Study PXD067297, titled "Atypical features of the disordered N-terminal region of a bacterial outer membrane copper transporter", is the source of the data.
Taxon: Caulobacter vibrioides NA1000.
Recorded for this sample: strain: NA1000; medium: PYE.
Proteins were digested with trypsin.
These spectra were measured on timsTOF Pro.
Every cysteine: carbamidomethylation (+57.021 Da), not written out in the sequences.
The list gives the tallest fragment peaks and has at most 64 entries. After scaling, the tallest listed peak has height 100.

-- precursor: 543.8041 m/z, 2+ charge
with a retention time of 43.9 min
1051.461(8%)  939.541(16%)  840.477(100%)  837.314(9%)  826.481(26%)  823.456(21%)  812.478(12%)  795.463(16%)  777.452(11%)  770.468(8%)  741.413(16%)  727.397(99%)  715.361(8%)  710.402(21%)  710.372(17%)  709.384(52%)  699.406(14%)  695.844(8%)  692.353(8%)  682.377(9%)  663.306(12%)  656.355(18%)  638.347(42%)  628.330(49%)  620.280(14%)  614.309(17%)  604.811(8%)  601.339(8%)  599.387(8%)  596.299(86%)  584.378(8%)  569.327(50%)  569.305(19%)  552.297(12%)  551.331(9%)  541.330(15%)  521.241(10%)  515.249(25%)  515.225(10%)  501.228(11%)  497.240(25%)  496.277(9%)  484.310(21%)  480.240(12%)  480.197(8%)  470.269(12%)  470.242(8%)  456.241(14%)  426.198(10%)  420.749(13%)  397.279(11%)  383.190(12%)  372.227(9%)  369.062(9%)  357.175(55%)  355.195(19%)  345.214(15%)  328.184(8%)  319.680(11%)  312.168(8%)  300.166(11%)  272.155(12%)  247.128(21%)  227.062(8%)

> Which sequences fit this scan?
VIDQISALVE
Confidence: very strong, 99%

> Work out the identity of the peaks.
247.128 y2, 328.184 b3, 357.175 IDQ internal, 456.241 b4, 541.330 a5, 552.297 b5-NH3, 569.327 b5, 638.347 b6-H2O, 656.355 b6, 709.384 b7-H2O, 710.372 b7-NH3, 727.397 b7, 741.413 y7-H2O, 812.478 a8, 823.456 b8-NH3, 840.477 b8, 939.541 b9

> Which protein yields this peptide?
Thymidylate synthase (thyA, Q9A6H0), residues 124 to 133.

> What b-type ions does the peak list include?
b3, b4, b5, b6, b7, b8 and b9.